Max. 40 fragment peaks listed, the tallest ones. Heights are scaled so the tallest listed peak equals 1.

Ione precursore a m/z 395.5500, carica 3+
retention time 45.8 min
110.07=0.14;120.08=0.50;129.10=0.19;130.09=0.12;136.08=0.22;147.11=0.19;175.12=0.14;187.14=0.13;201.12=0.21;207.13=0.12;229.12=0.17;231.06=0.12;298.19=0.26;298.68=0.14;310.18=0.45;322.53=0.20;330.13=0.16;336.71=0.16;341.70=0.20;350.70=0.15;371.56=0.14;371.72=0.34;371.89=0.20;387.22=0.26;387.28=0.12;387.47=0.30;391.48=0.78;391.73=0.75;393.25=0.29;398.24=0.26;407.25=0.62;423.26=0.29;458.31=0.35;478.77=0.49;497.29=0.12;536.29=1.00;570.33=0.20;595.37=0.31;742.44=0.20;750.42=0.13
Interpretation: IDDVFHALVR
Chance of being right: 90%
Competing matches: none
Backbone bonds with an ion: 7 of 9
Organism: Homo sapiens
Stretches of unproven order: D3-V4, L8-V9
Peak annotations: 110.07 immonium H, 120.08 immonium F, 175.12 y1, 201.12 a2, 229.12 b2, 298.19 y5++, 330.13 int(DDV), 371.72 y6++, 387.28 y3, 458.31 y4, 478.77 y8++, 536.29 y9++, 595.37 y5, 742.44 y6

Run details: The biological source of the sample is Homo sapiens. Fragmentation was carried out by HCD.